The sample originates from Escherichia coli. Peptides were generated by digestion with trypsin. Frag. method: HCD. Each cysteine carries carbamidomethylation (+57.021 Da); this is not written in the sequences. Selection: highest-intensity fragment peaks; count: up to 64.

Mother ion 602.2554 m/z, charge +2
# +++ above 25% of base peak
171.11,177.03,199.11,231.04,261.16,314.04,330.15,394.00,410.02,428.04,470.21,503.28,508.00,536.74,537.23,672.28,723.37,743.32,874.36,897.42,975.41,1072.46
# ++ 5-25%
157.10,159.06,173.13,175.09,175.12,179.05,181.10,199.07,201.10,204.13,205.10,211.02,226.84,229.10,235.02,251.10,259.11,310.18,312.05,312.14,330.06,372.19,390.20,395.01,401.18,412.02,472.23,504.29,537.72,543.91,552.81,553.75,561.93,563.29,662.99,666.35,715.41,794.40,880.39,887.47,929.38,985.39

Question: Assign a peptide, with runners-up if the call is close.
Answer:
- MPTMAAMCYK [99%]

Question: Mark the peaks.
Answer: 975.41 [y8]; 743.32 [y6]; 874.36 [y7]; 672.28 [y5]; 1072.46 [y9]; 536.74 [y9(2+)]; 330.15 [b3]; 470.21 [y3]; 201.10 [a2]; 310.18 [y2]; 229.10 [b2]; 312.14 [b3-H2O]; 401.18 [PTMA internal]; 472.23 [PTMAA internal]

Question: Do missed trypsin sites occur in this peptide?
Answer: Count: 0.

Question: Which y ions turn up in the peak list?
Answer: y2, y3, y5, y6, y7, y8 and y9.